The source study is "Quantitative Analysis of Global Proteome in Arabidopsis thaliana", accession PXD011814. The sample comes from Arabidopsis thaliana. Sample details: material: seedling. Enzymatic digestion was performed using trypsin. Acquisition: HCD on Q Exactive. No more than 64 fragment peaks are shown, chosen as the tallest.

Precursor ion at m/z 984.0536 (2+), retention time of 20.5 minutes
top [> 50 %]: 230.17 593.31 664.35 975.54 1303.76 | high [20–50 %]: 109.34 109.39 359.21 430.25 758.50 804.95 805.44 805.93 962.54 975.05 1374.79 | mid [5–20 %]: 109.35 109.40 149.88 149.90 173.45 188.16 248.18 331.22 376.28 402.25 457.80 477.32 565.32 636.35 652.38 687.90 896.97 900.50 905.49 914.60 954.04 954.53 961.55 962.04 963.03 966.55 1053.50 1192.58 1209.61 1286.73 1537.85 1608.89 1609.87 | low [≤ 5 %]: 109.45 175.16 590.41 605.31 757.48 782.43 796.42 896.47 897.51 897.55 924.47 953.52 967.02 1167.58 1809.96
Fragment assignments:
y1 +K[+229.1629] 376.28
y2 +T 477.32
y3 +L 590.41
y5 +PA 758.50
y6 +R 914.60
y6^2+ 457.80
y9 +PYE 1303.76
y9^2+ 652.38
y10 +A 1374.79
y10^2+ 687.90
y11 +Y 1537.85
y12 +A 1608.89
y12^2+ 804.95
b1 +[+229.1629]-E 359.21
b2 +A 430.25
b3 +Y 593.31
b4 +A 664.35
b6 +PY 924.47
b7 +E 1053.50
b8 +R 1209.61
b8^2+ 605.31
b12^2+ 796.42
y9-17 1286.73
b8-17 1192.58
a1 331.22
a2 402.25
a3 565.32
a4 636.35
a6 896.47
parent-18^2+ 975.05
parent-17^2+ 975.54
whole tag 230.17
Candidates, best first:
1. [+229.1629]-EAYAPYERPALTK[+229.1629]	0.99
PTMs: a TMT 6/10/11-plex tag on the N-terminus and a TMT 6/10/11-plex tag on K13
Chemical formula: C85[13C]8H145N19[15N]2O25
Theoretical neutral mass: 1966.0930 Da
Mass error: -0.2 ppm
Explained intensity: 69%
Bonds covered: 10 of 12
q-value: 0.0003
Residues whose order the peaks leave open: P5-Y6, P9-A10